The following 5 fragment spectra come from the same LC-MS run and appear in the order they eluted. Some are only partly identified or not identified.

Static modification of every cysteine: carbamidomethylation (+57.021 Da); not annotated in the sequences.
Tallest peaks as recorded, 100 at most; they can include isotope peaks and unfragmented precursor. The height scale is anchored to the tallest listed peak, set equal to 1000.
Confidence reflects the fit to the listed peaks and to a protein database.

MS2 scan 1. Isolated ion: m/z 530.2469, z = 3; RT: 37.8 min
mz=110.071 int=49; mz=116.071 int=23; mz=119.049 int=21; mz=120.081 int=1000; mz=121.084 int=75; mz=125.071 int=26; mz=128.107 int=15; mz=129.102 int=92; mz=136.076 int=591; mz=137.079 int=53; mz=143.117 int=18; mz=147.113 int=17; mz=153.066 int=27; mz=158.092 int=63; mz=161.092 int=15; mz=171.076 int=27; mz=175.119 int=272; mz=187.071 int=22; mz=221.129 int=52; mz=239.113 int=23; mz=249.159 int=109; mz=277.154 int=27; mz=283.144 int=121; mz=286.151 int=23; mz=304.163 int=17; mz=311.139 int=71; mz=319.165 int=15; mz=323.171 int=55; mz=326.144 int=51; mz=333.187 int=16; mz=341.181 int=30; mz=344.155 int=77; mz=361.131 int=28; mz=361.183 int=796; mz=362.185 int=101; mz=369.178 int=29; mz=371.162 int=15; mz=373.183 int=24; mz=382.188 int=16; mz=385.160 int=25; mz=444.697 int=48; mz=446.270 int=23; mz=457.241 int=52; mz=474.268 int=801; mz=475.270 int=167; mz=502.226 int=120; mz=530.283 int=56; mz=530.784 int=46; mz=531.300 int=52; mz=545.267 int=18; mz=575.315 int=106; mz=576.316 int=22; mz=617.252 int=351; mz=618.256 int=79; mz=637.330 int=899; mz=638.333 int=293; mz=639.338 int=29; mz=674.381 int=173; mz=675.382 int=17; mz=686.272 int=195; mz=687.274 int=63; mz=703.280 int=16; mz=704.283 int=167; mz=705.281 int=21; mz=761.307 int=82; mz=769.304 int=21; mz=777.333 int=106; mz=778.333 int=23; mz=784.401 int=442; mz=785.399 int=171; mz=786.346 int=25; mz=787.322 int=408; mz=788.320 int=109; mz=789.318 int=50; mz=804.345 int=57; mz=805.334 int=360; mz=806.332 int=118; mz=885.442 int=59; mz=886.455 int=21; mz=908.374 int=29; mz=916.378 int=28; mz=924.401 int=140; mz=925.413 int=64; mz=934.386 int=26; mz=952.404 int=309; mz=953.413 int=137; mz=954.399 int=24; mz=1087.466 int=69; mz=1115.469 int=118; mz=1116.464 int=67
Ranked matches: {"RQ[Deamidated]SEDSTFYLGER": "good, 90%"}
Cleavages seen: 11 of 12
Marked peaks: F immonium at 120.081; y5 at 637.330; y4 at 474.268; y3 at 361.183; Y immonium at 136.076; y6 at 784.401; b7-18 at 787.322; b7 at 805.334; b5 at 617.252; b8 at 952.404; y5 13C at 638.333; y1 at 175.119; b6-18 at 686.272; y6 13C at 785.399; b6 at 704.283; y4 13C at 475.270; a8 at 924.401; b8 13C at 953.413; int. FY-28 at 283.144; b4 at 502.226; b7 13C at 806.332; b9 at 1115.469; int. YL-28 at 249.159; b7-18 13C at 788.320; a7 at 777.333; y3 13C at 362.185; b5 13C at 618.256; y3-17 at 344.155; F immonium 13C at 121.084; int. FY at 311.139; a9 at 1087.466; b9 13C at 1116.464; a8 13C at 925.413; y1-17 at 158.092; b6-18 13C at 687.274; y7 at 885.442; Y immonium 13C at 137.079; y4-17 at 457.241; b7-18 13C2 at 789.318; y5 13C2 at 639.338; int. YL at 277.154; b8-18 at 934.386; b3 at 373.183; a7 13C at 778.333; b2 at 286.151; int. GE at 187.071; b6 13C at 705.281; y2 at 304.163; y5^2+ at 319.165

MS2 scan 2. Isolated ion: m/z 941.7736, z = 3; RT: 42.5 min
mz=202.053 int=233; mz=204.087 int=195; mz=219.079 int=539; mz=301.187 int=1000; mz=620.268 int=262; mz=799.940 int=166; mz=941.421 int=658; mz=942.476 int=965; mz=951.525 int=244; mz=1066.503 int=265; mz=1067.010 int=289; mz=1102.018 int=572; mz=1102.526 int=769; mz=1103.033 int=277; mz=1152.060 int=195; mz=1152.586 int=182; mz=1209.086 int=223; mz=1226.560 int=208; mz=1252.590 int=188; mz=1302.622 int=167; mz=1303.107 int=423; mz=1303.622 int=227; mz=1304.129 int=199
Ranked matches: {"AM[Oxidation]TSNVASVQCDNSDKFPVYKYPGK selected as M+1": "speculative, 35%", "AM[Oxidation]TSN[Deamidated]VASVQCDNSDKFPVYKYPGK": "speculative, 10%"}
Deamidation and a 13C precursor both add about 1 Da.
Marked peaks (top candidate): y3 at 301.187; y19^2+ 13C at 1102.526; y19^2+ at 1102.018; b2 at 219.079; y18^2+ 13C at 1067.010; y19^2+ 13C2 at 1103.033; y18^2+ at 1066.503; b6 at 620.268; y8 at 951.525; y23^2+ at 1302.622

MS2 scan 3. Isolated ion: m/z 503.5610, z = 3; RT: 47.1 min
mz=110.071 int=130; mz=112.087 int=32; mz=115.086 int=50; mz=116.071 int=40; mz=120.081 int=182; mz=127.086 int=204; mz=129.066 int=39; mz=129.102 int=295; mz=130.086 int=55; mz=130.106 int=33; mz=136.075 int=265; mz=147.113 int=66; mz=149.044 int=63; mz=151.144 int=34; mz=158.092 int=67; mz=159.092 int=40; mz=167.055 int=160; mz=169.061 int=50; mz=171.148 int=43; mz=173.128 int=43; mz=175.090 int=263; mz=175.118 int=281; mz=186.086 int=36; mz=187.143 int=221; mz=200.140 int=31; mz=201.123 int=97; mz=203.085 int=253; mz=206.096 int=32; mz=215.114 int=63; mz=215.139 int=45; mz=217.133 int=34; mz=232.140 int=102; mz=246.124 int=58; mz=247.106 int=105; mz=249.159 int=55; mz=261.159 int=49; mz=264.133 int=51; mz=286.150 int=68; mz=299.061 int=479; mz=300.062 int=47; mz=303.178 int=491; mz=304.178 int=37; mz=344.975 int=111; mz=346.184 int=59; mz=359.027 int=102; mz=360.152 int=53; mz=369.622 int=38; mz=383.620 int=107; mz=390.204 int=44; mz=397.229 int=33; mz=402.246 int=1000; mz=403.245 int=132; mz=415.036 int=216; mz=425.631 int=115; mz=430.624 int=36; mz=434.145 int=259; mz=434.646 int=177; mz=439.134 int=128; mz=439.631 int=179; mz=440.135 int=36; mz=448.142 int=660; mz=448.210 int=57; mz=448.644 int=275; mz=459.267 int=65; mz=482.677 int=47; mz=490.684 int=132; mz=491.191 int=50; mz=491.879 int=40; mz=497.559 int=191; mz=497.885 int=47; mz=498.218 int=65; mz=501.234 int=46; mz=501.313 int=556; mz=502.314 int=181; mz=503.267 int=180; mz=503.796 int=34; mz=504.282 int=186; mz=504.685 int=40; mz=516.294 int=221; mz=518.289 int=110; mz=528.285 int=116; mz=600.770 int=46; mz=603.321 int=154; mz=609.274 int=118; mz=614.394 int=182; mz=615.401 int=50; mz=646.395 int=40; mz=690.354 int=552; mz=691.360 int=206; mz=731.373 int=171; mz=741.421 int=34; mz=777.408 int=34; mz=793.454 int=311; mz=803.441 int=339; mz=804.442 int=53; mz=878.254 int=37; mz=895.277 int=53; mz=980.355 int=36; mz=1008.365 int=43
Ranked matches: {"QYYEGSEIVVAGR with a calcium ion in place of two protons (+37.947 Da) (unlocalised)": "good, 90%"}
Marked peaks: y4 at 402.246; y5 at 501.313; y3 at 303.178; y1 at 175.118; Y immonium at 136.075; parent-18^3+ at 497.559; y6 at 614.394; y5 13C at 502.314; y4 13C at 403.245; y11^2+ at 609.274; y2 at 232.140; y3-17 at 286.150; y1-17 at 158.092; parent-17^3+ 13C at 498.218; y2-17 at 215.114; b7 at 895.277; a2 at 264.133; y6 13C at 615.401; parent-17^3+ at 497.885; y11-17^2+ at 600.770; b8 at 1008.365; y3 13C at 304.178; b7-17 at 878.254; R-17 immonium at 112.087

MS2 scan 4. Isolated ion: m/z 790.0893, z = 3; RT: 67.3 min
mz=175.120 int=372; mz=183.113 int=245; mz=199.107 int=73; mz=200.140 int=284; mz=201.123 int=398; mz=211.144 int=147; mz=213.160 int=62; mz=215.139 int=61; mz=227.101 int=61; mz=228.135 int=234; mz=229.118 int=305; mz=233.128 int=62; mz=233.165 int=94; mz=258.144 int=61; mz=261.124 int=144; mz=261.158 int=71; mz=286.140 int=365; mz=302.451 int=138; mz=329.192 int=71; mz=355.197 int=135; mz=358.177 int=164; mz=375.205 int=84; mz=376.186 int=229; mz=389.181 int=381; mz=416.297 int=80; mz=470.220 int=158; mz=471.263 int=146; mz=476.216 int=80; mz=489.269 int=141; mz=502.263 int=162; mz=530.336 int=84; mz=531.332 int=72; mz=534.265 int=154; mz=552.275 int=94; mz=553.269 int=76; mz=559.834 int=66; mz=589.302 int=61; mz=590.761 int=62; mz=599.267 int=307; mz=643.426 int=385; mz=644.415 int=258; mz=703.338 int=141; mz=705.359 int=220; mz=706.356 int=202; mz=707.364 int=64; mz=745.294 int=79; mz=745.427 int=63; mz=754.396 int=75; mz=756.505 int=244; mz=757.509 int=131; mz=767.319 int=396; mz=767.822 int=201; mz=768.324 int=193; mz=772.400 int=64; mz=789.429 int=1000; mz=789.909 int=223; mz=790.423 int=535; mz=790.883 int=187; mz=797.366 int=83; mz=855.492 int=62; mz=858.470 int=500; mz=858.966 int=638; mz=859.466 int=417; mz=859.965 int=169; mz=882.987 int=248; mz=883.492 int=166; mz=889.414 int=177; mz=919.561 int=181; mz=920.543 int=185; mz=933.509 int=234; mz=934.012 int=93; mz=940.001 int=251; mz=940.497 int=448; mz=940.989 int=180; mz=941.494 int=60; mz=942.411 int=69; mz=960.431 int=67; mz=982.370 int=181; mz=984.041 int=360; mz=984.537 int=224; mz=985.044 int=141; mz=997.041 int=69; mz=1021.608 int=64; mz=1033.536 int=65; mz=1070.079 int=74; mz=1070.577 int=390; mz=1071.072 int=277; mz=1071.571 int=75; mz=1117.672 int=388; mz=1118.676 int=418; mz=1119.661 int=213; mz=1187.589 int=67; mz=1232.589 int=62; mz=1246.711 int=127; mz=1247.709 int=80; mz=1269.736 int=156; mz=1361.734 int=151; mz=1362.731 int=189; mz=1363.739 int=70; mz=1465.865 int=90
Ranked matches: {"Q[Deamidated]VFLYPEKDEPTYILNIKR selected as M+1": "good, 90%"}
Cleavages seen: 14 of 18
Marked peaks: y14^2+ 13C at 858.966; y14^2+ at 858.470; y15^2+ 13C at 940.497; y9 13C at 1118.676; y14^2+ 13C2 at 859.466; a2 at 201.123; y17^2+ 13C at 1070.577; y9 at 1117.672; y5 at 643.426; y1 at 175.120; int. PEKDE at 599.267; b2 at 229.118; y3-17^2+ at 200.140; y17^2+ 13C2 at 1071.072; y15^2+ at 940.001; y6 at 756.505; b3 at 376.186; y11 13C at 1362.731; y7 at 919.561; y14^2+ 13C3 at 859.965; b3-18 at 358.177; y11 at 1361.734; b4-18 at 471.263; b4 at 489.269; int. PEK at 355.197; y6 13C at 757.509; y10 at 1246.711; b9-18^2+ at 552.275; y4 at 530.336; b13-18^2+ at 797.366; y3 at 416.297; y10 13C at 1247.709; y17^2+ 13C3 at 1071.571; y17^2+ at 1070.079; y11 13C2 at 1363.739; y12^2+ at 745.427; b10-18 at 1232.589

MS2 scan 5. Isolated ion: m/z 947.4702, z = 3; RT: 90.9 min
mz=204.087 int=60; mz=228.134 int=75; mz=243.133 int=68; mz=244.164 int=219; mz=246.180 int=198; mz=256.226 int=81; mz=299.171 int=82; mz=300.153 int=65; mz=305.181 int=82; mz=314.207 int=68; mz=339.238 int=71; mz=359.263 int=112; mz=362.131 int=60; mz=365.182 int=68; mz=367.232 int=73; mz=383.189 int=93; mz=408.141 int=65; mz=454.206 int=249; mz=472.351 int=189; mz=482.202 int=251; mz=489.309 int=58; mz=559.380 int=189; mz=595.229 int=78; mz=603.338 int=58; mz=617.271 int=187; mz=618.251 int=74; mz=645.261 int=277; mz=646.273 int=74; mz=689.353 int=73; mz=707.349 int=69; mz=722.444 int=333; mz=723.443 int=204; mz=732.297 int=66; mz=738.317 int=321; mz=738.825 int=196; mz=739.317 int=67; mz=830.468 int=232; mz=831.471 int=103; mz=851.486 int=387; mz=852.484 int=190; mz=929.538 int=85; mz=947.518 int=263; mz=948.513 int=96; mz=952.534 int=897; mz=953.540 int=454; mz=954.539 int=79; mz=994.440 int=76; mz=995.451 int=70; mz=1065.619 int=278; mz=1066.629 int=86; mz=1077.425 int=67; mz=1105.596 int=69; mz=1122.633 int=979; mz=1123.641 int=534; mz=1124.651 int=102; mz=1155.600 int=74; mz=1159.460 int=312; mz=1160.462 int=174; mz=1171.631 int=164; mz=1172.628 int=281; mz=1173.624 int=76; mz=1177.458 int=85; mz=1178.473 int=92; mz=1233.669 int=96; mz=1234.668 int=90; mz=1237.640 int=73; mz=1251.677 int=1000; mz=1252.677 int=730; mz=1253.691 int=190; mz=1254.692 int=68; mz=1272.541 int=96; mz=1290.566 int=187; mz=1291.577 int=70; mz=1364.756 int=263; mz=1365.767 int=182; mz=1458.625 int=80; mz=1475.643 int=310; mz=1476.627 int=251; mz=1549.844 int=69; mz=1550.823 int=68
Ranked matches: {"YGGGFYSTQDTINAIEGLTEYSLLVK selected as M+1": "good, 85%"}
Cleavages seen: 16 of 25
Marked peaks: y11 at 1251.677; y10 at 1122.633; y8 at 952.534; y11 13C at 1252.677; y10 13C at 1123.641; y8 13C at 953.540; y7 at 851.486; y6 at 722.444; b11-18 at 1159.460; b14 at 1475.643; y9 at 1065.619; b6 at 645.261; y12 at 1364.756; b5 at 482.202; a5 at 454.206; y6 13C at 723.443; y2 at 246.180; y11 13C2 at 1253.691; y7 13C at 852.484; y4 at 472.351; y5 at 559.380; a6 at 617.271; b12 at 1290.566; y12 13C at 1365.767; b11-18 13C at 1160.462; y3 at 359.263; y10 13C2 at 1124.651; b12-18 at 1272.541; y11-18 at 1233.669; y11-18 13C at 1234.668; y9 13C at 1066.629; b11 at 1177.458; int. INA at 299.171; b14-17 at 1458.625; y8 13C2 at 954.539; int. IN at 228.134; b12 13C at 1291.577; y10-17 at 1105.596; y14 at 1549.844; int. SLL at 314.207; int. IE at 243.133; y11 13C3 at 1254.692; b7 at 732.297; int. IEG at 300.153

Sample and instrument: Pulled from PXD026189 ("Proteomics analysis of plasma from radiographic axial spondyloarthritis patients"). Sample species: Homo sapiens. Experimental condition: material: depleted plasma; treatment: adalimumab; clinical group: axial spondyloarthritis, responder. Digestion enzyme: trypsin. Measurements were performed with Q Exactive HF as the instrument.